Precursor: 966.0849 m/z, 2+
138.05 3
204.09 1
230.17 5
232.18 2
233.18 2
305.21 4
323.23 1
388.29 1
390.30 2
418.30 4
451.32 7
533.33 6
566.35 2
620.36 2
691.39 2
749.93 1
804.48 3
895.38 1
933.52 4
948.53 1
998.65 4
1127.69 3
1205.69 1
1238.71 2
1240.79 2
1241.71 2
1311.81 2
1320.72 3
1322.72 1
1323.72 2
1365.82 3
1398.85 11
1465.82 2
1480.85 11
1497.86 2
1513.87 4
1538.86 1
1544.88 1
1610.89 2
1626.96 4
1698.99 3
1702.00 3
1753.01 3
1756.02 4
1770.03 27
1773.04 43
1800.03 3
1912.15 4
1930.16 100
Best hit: (+304.21)-LDSALEK(+304.21)DK(+304.21) (prob. 0.99)
Elemental formula: C67[13C]21H150N14[15N]6O26; Calculated mass: 1930.1557 Da; Precursor error: -0.2 ppm; Share of listed intensity explained: 24%; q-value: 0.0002; Protein match: AFG3 like matrix AAA peptidase subunit 2 (Afg3l2, F1LN92); Protein's organism: Rattus norvegicus; Residues whose order the peaks leave open: none
Peak labels:
cleaved tag: 305.21
a1: 390.30
b1: 418.30
y1: 451.32
b2: 533.33
y2: 566.35
b3: 620.36
b4: 691.39
b5: 804.48
b6: 933.52
y3: 998.65
y4: 1127.69
y5: 1240.79
y6: 1311.81
b7: 1365.82
y7: 1398.85
b8: 1480.85
y8: 1513.87

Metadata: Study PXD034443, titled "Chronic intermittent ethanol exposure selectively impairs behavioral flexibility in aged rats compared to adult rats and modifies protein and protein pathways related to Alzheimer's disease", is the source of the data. Source species: Rattus norvegicus. Sample details: material: hippocampus; time: aged (70 weeks old at start); tmt mix: ethanol gavage and water gavage rats; fraction: 6. The digest was prepared with trypsin. Note that the instrument was Q Exactive HF.